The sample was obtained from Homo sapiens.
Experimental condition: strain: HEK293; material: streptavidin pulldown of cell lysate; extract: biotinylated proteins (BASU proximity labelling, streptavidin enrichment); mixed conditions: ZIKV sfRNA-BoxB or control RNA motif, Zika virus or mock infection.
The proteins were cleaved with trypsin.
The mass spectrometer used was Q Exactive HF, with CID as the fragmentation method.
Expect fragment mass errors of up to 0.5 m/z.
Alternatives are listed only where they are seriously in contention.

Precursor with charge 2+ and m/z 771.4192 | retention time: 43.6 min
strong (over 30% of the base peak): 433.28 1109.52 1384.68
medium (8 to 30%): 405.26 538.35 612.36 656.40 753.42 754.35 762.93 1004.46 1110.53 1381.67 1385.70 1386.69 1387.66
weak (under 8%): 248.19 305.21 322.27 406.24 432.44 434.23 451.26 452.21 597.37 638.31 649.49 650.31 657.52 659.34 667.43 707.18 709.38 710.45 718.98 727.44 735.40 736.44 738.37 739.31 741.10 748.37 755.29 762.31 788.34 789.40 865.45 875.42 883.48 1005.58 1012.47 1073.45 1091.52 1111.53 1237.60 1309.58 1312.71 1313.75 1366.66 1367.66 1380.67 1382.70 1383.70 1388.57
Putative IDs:
* [+304.2071]-QPEESESK[+304.2071] (confidence 99%)
Elemental formula: C53[13C]14H110N12[15N]4O24
Theoretical neutral mass: 1540.8230 Da
Mass error: +0.6 ppm
Explained intensity: 53%
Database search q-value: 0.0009
Taxon: Homo sapiens
Fragment assignments: 451.26 y1, 538.35 y2, 667.43 y3, 754.35 y4, 883.48 y5, 1109.52 y7, 433.28 b1, 659.34 b3, 788.34 b4, 875.42 b5, 1004.46 b6, 865.45 y5-H2O, 1073.45 b7-H2O, 405.26 a1, 762.31 p-H2O++, 452.21 y1 iso1, 755.29 y4 iso1, 789.40 b4 iso1, 1005.58 b6 iso1, 1110.53 y7 iso1